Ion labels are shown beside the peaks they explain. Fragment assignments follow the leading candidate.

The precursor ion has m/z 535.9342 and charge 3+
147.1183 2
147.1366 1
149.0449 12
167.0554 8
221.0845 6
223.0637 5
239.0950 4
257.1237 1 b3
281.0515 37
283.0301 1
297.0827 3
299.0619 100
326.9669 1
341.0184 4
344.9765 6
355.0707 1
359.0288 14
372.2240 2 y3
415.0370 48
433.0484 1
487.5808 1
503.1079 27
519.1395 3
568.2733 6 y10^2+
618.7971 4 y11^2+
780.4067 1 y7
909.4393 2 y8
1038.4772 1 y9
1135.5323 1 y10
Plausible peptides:
1. AGQLTPEEAEAHPQK: fairly confident, 90%
Mods: none
Observed mass: 1604.781 Da

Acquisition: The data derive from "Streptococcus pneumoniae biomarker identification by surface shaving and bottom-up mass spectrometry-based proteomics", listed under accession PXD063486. Taxon: Streptococcus pneumoniae. Sample conditions: strain: CCUG 17113; material: intact cells (surface-shaved peptides); medium: Columbia agar with 5% horse blood; time: 18 h (stationary phase); extract: trypsin surface shaving; method: Orbitrap Fusion Lumos, DDA. Proteins were cut into peptides with trypsin.